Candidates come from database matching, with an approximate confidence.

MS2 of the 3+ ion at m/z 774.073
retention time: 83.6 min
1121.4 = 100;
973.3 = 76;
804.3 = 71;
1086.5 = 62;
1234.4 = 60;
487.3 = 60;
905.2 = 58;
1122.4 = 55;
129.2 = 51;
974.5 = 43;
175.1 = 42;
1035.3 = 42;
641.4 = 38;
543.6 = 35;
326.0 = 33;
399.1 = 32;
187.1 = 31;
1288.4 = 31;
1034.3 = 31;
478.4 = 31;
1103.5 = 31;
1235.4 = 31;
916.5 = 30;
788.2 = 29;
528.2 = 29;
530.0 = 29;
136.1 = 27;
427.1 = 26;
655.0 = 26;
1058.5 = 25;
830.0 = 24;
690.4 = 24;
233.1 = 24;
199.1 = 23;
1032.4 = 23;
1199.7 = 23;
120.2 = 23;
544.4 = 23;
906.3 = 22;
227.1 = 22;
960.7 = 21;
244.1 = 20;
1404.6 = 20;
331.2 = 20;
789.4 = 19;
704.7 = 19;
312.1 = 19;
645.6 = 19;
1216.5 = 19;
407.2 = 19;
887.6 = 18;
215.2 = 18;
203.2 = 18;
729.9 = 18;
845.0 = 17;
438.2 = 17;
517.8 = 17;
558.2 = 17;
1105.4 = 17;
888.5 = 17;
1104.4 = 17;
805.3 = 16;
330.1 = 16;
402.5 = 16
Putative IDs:
1. TGFRQVVQGLLSETYLESHR 0.99
Chemical formula: C102H162N30O32; Cleavages seen: 13 of 19; Source protein: DNA replication licensing factor mcm7-B (mcm7-b, Q7ZXB1); Location: 282-301; Protein's organism: Xenopus laevis; Stretches of unproven order: T1-V7
Annotated peaks: F immonium at 120.2, Y immonium at 136.1, y1 at 175.1, y2 at 312.1, y3 at 399.1, b9++ at 487.3, y8++ at 517.8, y4 at 528.2, b10++ at 543.6, y5 at 641.4, b7 at 788.2, y6 at 804.3, y6 isotope at 805.3, y7 at 905.2, y7 isotope at 906.3, b8 at 916.5, b9 at 973.3, b9 isotope at 974.5, y8 at 1034.3, b10 at 1086.5, y9 at 1121.4, y9 isotope at 1122.4, b11 at 1199.7, y10-H2O at 1216.5, y10 at 1234.4, y10 isotope at 1235.4, y12 at 1404.6

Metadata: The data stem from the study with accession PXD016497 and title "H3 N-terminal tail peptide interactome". Biological source: Xenopus laevis. Sample conditions: material: egg extract; extract: biotinylated H3.3 N-terminal tail peptide pull-down, streptavidin beads. Digested with trypsin. Acquisition: HCD on Orbitrap Fusion. MS2 resolution: low (0.5 m/z tolerance).